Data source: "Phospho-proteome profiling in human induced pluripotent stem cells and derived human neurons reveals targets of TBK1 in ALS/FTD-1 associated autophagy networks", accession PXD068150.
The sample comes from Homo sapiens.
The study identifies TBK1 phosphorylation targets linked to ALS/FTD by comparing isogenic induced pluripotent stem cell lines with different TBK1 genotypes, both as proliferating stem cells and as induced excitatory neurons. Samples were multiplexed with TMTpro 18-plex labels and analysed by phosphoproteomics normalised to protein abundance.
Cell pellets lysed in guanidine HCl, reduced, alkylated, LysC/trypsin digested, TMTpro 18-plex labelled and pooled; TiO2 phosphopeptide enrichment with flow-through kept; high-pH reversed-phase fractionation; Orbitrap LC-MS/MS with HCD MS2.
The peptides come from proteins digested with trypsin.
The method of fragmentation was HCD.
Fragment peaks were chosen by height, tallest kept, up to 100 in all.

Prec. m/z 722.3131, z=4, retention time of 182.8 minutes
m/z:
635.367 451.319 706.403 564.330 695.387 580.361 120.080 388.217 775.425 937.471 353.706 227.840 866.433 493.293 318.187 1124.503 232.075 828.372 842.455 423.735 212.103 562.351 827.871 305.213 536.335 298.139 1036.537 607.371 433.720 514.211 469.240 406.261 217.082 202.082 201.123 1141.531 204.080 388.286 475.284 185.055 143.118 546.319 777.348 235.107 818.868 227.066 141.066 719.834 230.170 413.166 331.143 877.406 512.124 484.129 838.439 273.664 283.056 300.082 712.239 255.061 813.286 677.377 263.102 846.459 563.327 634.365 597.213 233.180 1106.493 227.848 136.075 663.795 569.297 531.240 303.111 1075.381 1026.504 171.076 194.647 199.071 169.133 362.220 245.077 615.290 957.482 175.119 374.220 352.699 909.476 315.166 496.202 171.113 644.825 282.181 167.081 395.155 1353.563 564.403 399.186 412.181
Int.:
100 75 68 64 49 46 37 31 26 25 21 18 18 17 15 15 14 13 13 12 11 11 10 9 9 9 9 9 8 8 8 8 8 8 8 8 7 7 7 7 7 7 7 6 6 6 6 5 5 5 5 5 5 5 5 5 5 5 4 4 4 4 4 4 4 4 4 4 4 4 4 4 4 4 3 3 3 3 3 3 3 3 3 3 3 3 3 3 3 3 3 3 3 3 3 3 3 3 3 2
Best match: (+304.21)-TSAAAC(+57.02)AVTDLS(+79.97)DDS(+79.97)DFDEK(+304.21) (probable, 90%); (+304.21)-TSAAAC(+57.02)AVT(+79.97)DLSDDS(+79.97)DFDEK(+304.21) (unlikely, 5%)
Positional isomers that this scan does not fully resolve.
Mods: a TMTpro tag on the N-terminus, carbamidomethylation on C6, phosphorylation on S12, phosphorylation on S15 and a TMTpro tag on K20
Error: +0.7 ppm
Backbone bonds with an ion: 13 of 19
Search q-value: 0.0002
Protein: Something about silencing protein 10 (UTP3, Q9NQZ2)
Location: 354-373
Protein's organism: Homo sapiens
Neutral mass: 2885.223 Da
Peaks accounted for under the best match: 120.08 is imm F; 143.12 is internal-AV-CO; 171.11 is internal-AV; 199.07 is internal-TD-H2O; 201.12 is internal-VT; 204.08 is internal-AC(+57.02)-CO; 217.08 is internal-TD; 227.07 is internal-DE-H2O; 232.08 is internal-AC(+57.02); 235.11 is internal-DF-CO; 245.08 is internal-DE; 263.10 is internal-DF; 303.11 is internal-AAC(+57.02); 305.21 is tag ion; 331.14 is internal-C(+57.02)AV; 406.26 is b1; 451.32 is y1; 475.28 is b2-H2O; 493.29 is b2; 536.34 is a3; 546.32 is b3-H2O; 562.35 is y2-H2O; 564.33 is b3; 580.36 is y2; 607.37 is a4; 635.37 is b4; 677.38 is y3-H2O; 695.39 is y3; 706.40 is b5; 838.44 is a6; 842.46 is y4; 866.43 is b6; 909.48 is a7; 937.47 is b7; 957.48 is y5; 1026.50 is y6-H3PO4; 1036.54 is b8; 1141.53 is y7-H3PO4